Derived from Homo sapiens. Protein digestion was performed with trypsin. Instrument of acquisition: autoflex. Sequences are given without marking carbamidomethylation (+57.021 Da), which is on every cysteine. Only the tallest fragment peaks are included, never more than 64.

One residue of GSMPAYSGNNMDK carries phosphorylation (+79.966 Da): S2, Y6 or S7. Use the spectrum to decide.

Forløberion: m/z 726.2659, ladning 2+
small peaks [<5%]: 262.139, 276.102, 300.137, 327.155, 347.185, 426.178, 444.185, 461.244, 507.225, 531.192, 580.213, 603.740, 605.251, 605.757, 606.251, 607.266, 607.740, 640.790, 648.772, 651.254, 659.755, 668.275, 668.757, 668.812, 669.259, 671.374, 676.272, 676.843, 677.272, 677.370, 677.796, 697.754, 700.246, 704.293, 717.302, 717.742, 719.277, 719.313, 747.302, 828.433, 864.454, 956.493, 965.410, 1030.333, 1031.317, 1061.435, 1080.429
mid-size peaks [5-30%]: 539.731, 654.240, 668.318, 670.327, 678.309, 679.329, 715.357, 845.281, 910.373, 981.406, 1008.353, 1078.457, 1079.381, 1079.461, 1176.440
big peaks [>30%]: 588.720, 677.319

GSMPAYS(+79.97)GNNMDK, with S7 as the site. S7, not Y6, is consistent with b6 at 607.266 and y7 at 845.281. Ion(s) y10^2+ at 588.720, y11^2+ at 654.240 and y10 at 1176.440: match for S7, no match for S2.

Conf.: 99%
Annotated peaks:
  588.72 y10^2+
  539.73 y10-H3PO4^2+
  1176.44 y10
  654.24 y11^2+
  910.37 y8-H3PO4
  845.28 y7
  1079.46 y10-H3PO4 iso1
  1078.46 y10-H3PO4
  1079.38 y9
  981.41 y9-H3PO4
  1008.35 y8
  677.27 prec-H3PO4^2+
  262.14 y2
  676.27 b7-H3PO4
  747.30 y7-H3PO4
  426.18 b5-H2O
  444.19 b5
  607.27 b6
  507.23 y4
  697.75 y12^2+
  605.25 y11-H3PO4^2+
  580.21 y10-NH3^2+
  276.10 b3
  648.77 y12-H3PO4^2+
  300.14 int. MPA
  531.19 y9-H2O^2+